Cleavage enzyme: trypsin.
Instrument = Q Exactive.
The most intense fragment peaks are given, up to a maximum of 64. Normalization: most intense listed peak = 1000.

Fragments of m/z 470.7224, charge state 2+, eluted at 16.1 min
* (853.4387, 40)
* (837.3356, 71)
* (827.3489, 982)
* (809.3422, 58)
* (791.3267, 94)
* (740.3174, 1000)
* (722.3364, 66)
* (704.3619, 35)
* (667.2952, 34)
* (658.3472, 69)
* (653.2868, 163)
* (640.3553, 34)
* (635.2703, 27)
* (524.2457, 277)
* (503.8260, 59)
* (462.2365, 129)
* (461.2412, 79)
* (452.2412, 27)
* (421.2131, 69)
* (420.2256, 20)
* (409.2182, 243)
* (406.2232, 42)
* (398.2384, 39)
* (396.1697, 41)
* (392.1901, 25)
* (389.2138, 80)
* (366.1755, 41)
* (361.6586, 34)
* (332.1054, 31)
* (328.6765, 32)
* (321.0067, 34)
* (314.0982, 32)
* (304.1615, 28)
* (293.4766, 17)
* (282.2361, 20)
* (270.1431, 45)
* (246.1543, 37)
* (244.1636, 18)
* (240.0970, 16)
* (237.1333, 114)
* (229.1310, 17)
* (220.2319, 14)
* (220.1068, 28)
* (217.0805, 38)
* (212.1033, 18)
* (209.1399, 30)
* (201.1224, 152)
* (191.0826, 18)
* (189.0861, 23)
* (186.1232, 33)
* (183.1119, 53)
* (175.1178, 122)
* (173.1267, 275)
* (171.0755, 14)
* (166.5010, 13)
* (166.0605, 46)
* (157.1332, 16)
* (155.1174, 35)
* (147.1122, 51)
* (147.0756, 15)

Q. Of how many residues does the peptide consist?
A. It contains 8 residues.

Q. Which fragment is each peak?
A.
175.12,y1 +R
246.15,y2 +A
409.22,y3 +Y
524.25,y4 +D
653.29,y5 +E
740.32,y6 +S
827.35,y7 +S
201.12,b2 +LS
229.13,y2-NH3
392.19,y3-NH3
635.27,y5-H2O
361.66,y6-H2O 2+
809.34,y7-H2O
183.11,b2-H2O
270.14,b3-H2O
173.13,a2
189.09,SE-CO internal
217.08,SE internal
314.10,SED-H2O internal
332.11,SED internal

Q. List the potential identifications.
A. LSSEDYAR (99%)

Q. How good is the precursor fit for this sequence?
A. Theoretical m/z 470.7222; mass error +0.5 ppm.

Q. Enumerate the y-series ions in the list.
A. y1, y2, y3, y4, y5, y6 and y7.